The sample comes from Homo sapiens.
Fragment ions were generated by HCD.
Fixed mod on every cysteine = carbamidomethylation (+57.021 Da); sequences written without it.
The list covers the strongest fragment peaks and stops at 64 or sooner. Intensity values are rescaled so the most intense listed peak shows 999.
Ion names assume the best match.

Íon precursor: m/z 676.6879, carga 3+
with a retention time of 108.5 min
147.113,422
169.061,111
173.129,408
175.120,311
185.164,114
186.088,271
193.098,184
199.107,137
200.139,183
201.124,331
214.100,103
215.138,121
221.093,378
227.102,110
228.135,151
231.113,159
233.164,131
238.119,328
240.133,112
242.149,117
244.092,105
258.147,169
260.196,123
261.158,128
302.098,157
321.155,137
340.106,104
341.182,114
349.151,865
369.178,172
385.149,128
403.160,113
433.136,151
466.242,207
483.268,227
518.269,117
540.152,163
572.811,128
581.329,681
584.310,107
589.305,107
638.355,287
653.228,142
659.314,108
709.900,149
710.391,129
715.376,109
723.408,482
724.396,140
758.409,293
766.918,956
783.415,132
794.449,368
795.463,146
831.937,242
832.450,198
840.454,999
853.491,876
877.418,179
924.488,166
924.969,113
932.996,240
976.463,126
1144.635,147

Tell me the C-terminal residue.
Asparagine (N)

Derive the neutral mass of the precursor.
First m/z − 1.00728, then × 3: 2027.042 Da.

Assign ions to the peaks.
GQ internal = 186.088, a2 = 193.098, TP internal = 199.107, LN-CO internal = 200.139, IT internal = 215.138, b2 = 221.093, LN internal = 228.135, SGL-H2O internal = 240.133, SGL internal = 258.147, a3 = 321.155, b3 = 349.151, y4-NH3 = 466.242, y4 = 483.268, y11-NH3 2+ = 572.811, y11 2+ = 581.329, y12 2+ = 638.355, y14 2+ = 723.408, y15-NH3 2+ = 758.409, y15 2+ = 766.918, y7 = 794.449, y16-NH3 2+ = 831.937, y16 2+ = 840.454, y18-NH3 2+ = 924.488, y18 2+ = 932.996

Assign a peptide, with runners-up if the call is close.
YGQFSGLNPGGRPITPPRN [near certain, 99%]

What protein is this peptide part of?
Serine/threonine-protein phosphatase PP1-alpha catalytic subunit (PPP1CA, P62136), residues 306 to 324.